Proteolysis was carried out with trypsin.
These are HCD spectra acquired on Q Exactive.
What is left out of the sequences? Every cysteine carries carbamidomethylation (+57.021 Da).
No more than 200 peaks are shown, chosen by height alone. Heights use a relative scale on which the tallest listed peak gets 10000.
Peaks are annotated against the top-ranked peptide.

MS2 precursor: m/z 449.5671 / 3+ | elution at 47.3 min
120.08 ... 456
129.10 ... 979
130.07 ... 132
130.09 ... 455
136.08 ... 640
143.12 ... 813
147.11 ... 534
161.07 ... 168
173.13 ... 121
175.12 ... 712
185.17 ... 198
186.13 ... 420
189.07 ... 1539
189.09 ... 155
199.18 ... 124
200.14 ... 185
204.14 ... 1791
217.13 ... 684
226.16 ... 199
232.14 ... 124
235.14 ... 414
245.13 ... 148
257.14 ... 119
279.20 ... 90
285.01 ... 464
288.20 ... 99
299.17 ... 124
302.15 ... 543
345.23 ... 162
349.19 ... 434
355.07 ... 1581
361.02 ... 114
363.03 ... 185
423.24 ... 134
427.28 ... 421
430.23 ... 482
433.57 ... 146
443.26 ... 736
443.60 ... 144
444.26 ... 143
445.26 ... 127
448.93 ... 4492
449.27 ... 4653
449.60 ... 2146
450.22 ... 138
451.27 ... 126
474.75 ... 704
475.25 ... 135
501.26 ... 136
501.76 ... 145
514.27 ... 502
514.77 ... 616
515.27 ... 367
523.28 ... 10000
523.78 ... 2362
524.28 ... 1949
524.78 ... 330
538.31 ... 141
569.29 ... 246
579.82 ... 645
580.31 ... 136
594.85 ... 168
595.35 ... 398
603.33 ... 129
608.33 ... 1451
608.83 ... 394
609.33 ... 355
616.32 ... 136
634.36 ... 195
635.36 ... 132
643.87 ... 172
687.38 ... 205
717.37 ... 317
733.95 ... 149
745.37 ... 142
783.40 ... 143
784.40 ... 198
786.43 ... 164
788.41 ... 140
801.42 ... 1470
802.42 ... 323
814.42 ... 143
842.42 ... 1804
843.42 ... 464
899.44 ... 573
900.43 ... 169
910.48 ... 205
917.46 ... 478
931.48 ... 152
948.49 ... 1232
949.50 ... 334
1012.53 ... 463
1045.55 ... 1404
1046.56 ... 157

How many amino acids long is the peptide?
12 residues in total.

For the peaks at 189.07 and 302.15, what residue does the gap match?
Difference 113.08, in line with leucine or isoleucine (L/I) (residue mass 113.08).

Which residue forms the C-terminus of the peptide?
Lysine [K].

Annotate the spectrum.
imm(F) 120.08, y(1)-H2O+ 129.10, y(1)-NH3+ 130.09, y(1)+ 147.11, a(2)+ 161.07, y(2)-H2O+ 186.13, b(2)+ 189.07, y(2)+ 204.14, internal PF-CO 217.13, internal PF 245.13, y(5)-H2O++ 257.14, b(3)+ 302.15, y(9)+++ 349.19, y(4)+ 430.23, y(8)++ 474.75, y(8)++ isotope 475.25, y(9)-H2O++ 514.27, y(9)-NH3++ 514.77, internal PFNR 515.27, y(9)++ 523.28, y(9)++ isotope 523.78, y(9)++ 2nd isotope 524.28, y(9)++ 3rd isotope 524.78, y(10)++ 579.82, y(11)++ 608.33, y(11)++ isotope 608.83, y(11)++ 2nd isotope 609.33, internal PFNRT 616.32, y(6)+ 687.38, y(7)-NH3+ 784.40, y(7)+ 801.42, y(7)+ isotope 802.42, y(8)+ 948.49, y(8)+ isotope 949.50, y(9)+ 1045.55, y(9)+ isotope 1046.56

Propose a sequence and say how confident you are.
MGLPFNRTPEGK
Match confidence: 99%